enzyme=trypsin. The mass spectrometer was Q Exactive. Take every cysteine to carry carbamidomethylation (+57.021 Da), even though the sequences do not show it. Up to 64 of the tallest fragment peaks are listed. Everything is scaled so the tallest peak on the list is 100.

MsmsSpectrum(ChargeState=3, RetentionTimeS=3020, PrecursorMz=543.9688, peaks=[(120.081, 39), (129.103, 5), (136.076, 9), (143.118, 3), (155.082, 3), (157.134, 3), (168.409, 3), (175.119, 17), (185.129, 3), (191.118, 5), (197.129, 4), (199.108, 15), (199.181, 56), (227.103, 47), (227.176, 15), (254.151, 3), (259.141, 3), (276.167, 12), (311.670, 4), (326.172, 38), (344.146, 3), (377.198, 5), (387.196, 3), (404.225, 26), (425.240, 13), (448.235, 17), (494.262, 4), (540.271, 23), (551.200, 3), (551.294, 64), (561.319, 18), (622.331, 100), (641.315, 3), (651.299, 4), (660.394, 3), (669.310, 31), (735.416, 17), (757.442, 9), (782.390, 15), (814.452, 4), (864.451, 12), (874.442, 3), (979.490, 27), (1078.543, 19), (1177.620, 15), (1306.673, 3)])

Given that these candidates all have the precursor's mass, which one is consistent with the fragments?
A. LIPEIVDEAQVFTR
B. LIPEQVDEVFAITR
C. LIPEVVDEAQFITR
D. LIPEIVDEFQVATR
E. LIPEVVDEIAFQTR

E fits best. b and y ions matched to peaks: 5 for A, 5 for B, 9 for C, 5 for D and 13 for E.

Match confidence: 99%
Fragment assignments: 120.081 immonium F | 157.134 internal IA-CO | 175.119 y1+ | 185.129 internal IA | 199.108 internal PE-CO | 199.181 a2+ | 227.103 internal PE | 227.176 b2+ | 259.141 y2-NH3+ | 276.167 y2+ | 311.670 y5++ | 326.172 internal PEV | 344.146 internal VDE | 387.196 y3-NH3+ | 404.225 y3+ | 425.240 internal PEVV | 540.271 internal PEVVD | 551.294 y4+ | 622.331 y5+ | 669.310 internal PEVVDE | 735.416 y6+ | 864.451 y7+ | 979.490 y8+ | 1078.543 y9+ | 1177.620 y10+ | 1306.673 y11+